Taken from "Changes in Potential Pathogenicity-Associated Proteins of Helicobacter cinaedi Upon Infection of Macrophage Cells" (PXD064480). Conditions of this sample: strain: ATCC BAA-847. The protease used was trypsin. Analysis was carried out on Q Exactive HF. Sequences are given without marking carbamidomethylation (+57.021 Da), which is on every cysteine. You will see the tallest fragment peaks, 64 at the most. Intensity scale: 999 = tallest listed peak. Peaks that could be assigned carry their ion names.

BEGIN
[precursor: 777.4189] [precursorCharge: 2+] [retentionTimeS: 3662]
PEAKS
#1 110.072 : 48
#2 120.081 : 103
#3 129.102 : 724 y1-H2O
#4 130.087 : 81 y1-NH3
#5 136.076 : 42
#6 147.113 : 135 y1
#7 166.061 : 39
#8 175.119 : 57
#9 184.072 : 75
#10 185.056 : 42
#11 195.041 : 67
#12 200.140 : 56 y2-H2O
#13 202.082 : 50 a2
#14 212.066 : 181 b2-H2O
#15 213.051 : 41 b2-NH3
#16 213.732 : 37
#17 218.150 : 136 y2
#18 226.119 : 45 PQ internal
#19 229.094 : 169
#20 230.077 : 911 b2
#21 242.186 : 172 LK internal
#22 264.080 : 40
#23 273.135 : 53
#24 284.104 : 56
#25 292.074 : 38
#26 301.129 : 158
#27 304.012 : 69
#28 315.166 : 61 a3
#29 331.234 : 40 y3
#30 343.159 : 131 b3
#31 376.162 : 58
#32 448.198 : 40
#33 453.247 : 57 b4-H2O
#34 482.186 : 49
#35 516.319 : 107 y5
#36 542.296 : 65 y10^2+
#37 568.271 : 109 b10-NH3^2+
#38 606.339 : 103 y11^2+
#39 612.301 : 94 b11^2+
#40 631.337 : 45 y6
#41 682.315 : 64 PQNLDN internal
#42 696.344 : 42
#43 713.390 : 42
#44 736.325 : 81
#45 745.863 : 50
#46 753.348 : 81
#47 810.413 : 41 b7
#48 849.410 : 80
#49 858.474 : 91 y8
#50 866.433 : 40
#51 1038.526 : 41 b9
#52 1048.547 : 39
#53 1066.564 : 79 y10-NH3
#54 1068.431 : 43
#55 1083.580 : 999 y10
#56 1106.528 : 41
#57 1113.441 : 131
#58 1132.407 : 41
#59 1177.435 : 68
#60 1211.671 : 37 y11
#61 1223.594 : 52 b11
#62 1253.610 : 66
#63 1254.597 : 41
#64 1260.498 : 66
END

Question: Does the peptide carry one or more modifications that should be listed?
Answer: No, there is none to report.

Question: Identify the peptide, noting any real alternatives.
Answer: DNLKPQNLDNALAK
Confidence: 99%

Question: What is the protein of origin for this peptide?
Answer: D-alanyl-D-alanine-adding enzyme (HCBAA847_0695, A0AAI8QGQ3), residues 285 to 298 (shared; other genes: 1).

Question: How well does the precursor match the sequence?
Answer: Against the calculated m/z of 777.4177, the error is +1.5 ppm.

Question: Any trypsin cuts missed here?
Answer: It has none.